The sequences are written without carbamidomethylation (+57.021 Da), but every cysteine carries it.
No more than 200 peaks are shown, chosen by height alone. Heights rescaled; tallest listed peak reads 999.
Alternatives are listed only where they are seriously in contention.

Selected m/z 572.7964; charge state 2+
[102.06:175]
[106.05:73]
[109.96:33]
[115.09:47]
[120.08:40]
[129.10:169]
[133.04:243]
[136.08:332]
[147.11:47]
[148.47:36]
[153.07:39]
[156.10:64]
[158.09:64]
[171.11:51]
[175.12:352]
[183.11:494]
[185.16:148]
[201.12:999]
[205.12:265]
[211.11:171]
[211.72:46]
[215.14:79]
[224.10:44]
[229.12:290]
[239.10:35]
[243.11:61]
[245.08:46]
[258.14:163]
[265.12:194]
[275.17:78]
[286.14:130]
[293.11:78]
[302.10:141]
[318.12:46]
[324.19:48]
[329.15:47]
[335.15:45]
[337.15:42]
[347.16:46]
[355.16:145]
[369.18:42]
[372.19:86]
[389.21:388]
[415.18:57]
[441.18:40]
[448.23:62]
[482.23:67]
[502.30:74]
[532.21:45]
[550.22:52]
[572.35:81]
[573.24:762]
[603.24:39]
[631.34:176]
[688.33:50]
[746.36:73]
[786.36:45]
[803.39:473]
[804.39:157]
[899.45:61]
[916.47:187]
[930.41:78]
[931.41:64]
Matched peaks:
201.12	a2
803.39	y7
389.21	y3
229.12	b2
916.47	y8
631.34	y5
102.06	a1
211.11	b2-H2O
129.10	y1-H2O
258.14	y2-NH3
804.39	y7 isotope
302.10	int GDE
286.14	int LGD
372.19	y3-NH3
275.17	y2
502.30	y4
746.36	y6
243.11	int NQ
899.45	y8-NH3
415.18	int LGDE
171.11	int LG
324.19	b3-H2O
147.11	y1
245.08	int DE
786.36	y7-NH3
Peptide call: EVLGDEINQK, 99%
PTMs: none | Precursor error: +0.9 ppm | Share of listed intensity explained: 49% | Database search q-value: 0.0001 | Protein match: Alanine--tRNA ligase (ALA1, Q7SHP9) | Precursor neutral mass: 1143.578 Da

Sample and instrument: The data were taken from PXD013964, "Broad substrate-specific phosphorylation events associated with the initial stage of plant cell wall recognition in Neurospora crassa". Organism: Neurospora crassa. Sample conditions: strain: FGSC 2489; genotype: wild type; medium: Vogel's salts, pre-grown on 2% sucrose; treatment: D-galacturonic acid + L-rhamnose; dose: 1 mM each; time: 2 minute. Enzymatic digestion was performed using trypsin. The instrument in this experiment was Q Exactive.